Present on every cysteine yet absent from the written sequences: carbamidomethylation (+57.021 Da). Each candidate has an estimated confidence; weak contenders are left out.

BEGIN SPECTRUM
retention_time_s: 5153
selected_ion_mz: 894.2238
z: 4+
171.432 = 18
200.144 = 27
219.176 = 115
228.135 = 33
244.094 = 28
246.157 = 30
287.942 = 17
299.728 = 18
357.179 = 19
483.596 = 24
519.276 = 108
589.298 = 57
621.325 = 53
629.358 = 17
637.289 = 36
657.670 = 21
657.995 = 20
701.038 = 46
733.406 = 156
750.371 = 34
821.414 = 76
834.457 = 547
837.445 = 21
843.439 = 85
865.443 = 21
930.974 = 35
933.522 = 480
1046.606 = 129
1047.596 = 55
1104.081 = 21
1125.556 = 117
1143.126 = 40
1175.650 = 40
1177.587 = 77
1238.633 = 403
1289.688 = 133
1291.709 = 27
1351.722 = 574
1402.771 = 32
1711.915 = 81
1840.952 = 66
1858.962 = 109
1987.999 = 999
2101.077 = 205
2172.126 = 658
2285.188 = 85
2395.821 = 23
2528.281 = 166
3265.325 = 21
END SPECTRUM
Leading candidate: SGNTFRPEVHLLPPPSEELALNELVTLTCLAR (prob. 99%)
Formula: C158H257N43O49S
Monoisotopic mass: 3572.8661 Da
Error: -0.0 ppm
Cleavages seen: 17 of 31
Measured neutral mass: 3572.866 Da
Order not fixed by the main ion series: S1-H10, P14-S16, L27-T28, C29-L30, A31-R32
Peaks accounted for: 228.135 [internal LN], 244.094 [internal NE], 246.157 [y2], 357.179 [internal LNE], 483.596 [b13(3+)], 519.276 [y4], 637.289 [internal PPPSEE], 701.038 [b19(3+)], 733.406 [y6], 834.457 [y7], 843.439 [b23(3+)], 865.443 [b16(2+)], 933.522 [y8], 1046.606 [y9], 1125.556 [b10], 1175.650 [y10], 1238.633 [b11], 1289.688 [y11], 1351.722 [b12], 1402.771 [y12], 1711.915 [b16-H2O], 1840.952 [b17-H2O], 1858.962 [b17], 1987.999 [b18], 2101.077 [b19], 2172.126 [b20], 2285.188 [b21], 2528.281 [b23]

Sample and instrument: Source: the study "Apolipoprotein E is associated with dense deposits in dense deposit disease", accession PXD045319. Species: Homo sapiens. Proteins were proteolysed with trypsin.